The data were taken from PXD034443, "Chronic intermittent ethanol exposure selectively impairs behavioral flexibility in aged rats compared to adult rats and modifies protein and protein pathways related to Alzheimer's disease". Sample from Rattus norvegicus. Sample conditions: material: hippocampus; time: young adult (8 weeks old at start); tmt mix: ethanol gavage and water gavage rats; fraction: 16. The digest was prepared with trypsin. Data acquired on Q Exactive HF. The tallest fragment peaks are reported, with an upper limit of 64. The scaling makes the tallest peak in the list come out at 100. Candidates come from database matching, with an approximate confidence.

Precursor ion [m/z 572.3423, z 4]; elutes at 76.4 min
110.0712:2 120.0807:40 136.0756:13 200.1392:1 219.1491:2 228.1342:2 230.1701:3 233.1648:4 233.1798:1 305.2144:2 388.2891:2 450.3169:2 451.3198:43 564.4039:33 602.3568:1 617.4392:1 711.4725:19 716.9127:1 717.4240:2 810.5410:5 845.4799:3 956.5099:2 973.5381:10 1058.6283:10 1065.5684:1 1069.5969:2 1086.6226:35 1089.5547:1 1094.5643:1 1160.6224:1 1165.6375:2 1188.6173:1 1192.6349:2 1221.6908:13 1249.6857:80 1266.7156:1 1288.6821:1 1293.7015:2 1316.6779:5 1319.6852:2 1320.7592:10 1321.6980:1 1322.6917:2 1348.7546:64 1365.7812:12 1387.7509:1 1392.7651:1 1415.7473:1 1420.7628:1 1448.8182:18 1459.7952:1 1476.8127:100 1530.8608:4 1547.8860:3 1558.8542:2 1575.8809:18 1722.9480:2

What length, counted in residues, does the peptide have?
14 residues long.

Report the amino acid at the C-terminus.
K = lysine.

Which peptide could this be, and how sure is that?
(tmtpro)-GTRPEQLYVQVFLK(tmtpro)
Posterior probability: 99%

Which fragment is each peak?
[(120.0807, "immonium F"), (136.0756, "immonium Y"), (200.1392, "int. VQ-CO"), (228.1342, "int. VQ"), (305.2144, "cleaved tag"), (451.3198, "y1"), (564.4039, "y2"), (602.3568, "b3-NH3"), (711.4725, "y3"), (810.5410, "y4"), (845.4799, "b5"), (956.5099, "b6-NH3"), (973.5381, "b6"), (1058.6283, "a7"), (1069.5969, "b7-NH3"), (1086.6226, "b7"), (1221.6908, "a8"), (1249.6857, "b8"), (1320.7592, "a9"), (1348.7546, "b9"), (1448.8182, "a10"), (1459.7952, "b10-NH3"), (1476.8127, "b10"), (1547.8860, "a11"), (1558.8542, "b11-NH3"), (1575.8809, "b11"), (1722.9480, "b12")]

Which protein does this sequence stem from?
ER membrane protein complex subunit 1 (Emc1, A0A8I5ZYA8), residues 399 to 412.